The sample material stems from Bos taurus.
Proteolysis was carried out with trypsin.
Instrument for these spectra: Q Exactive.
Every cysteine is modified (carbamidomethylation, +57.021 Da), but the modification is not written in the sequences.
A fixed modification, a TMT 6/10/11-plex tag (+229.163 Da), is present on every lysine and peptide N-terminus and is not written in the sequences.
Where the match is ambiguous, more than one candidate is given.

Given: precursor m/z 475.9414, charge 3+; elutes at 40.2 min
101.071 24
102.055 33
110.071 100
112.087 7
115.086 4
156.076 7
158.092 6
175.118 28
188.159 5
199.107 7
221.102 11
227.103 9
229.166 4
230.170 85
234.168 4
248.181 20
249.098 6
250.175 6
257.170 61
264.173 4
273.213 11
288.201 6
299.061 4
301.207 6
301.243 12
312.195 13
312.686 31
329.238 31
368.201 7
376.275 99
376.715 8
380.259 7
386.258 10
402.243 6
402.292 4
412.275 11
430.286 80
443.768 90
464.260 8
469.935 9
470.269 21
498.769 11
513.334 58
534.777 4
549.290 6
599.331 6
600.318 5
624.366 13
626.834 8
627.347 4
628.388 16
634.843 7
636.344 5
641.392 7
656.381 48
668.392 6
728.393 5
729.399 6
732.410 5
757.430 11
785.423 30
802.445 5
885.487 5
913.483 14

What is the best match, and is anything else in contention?
LSPEEQHK
Posterior probability: 0.99
Other possibilities: n/a

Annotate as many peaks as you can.
101.071 imm. Q | 102.055 imm. E | 110.071 imm. H | 199.107 internal-PE-28 | 227.103 internal-PE | 230.170 tag ion | 257.170 y2(2+) | 312.686 y3-17(2+) | 376.275 y1 | 376.715 y4-18(2+) | 402.292 a2 | 412.275 b2-18 | 430.286 b2 | 469.935 precursor-18(3+) | 470.269 precursor-17(3+) | 498.769 y6(2+) | 513.334 y2 | 624.366 y3-17 | 628.388 a4 | 641.392 y3 | 656.381 b4 | 757.430 a5 | 785.423 b5 | 885.487 a6 | 913.483 b6

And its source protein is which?
Reticulocalbin-2 (RCN2, Q0VCQ9), residues 57 to 64.

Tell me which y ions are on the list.
y1, y2, y3 and y6.